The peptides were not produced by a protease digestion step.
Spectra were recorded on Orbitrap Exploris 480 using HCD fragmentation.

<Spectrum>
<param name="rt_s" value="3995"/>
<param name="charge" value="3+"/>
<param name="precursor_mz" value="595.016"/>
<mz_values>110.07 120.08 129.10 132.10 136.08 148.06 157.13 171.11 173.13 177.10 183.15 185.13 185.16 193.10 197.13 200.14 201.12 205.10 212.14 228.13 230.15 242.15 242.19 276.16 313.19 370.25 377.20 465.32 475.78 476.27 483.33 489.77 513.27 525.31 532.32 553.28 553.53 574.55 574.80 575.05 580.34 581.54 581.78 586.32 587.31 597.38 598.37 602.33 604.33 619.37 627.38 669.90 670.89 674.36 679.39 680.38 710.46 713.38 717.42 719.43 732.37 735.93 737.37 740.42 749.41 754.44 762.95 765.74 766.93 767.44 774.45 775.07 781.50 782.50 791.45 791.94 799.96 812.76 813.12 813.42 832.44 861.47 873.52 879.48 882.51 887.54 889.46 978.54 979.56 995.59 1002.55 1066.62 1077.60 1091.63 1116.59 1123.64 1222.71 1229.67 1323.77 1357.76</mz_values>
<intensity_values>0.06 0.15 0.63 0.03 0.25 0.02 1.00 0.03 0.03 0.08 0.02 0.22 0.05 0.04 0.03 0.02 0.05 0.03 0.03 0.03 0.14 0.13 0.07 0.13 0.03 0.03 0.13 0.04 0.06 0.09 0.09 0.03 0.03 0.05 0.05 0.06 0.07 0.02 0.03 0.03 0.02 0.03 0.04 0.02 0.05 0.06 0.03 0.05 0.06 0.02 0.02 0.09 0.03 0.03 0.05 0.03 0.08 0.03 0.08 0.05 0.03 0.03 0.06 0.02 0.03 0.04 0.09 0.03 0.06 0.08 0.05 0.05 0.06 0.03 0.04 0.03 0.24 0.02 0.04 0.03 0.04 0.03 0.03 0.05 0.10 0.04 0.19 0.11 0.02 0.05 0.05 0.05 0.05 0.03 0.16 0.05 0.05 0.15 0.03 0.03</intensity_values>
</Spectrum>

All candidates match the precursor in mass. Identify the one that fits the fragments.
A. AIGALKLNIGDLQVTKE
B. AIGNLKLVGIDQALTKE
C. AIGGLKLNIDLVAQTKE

AIGALKLNIGDLQVTKE, option A. Ion types: b and y; matched: 20 for A, 10 for B and 8 for C.

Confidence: secure
Fragment matches:
- y1, 148.06
- a2, 157.13
- int. IG, 171.11
- int. VT-28, 173.13
- b2, 185.13
- int. LN-28, 200.14
- int. VT, 201.12
- int. TK-18, 212.14
- int. LN, 228.13
- int. TK, 230.15
- b3, 242.15
- int. LK, 242.19
- y2, 276.16
- b4, 313.19
- int. GALK, 370.25
- y3, 377.20
- y4, 476.27
- y5-18, 586.32
- y5, 604.33
- y12^2, 679.39
- y6, 717.42
- y13^2, 735.93
- b15^2, 754.44
- y15-17^2, 791.45
- y15^2, 799.96
- y7, 832.44
- y8, 889.46
- y9, 1002.55
- b11, 1066.62
- y10, 1116.59
- y11, 1229.67
- y12, 1357.76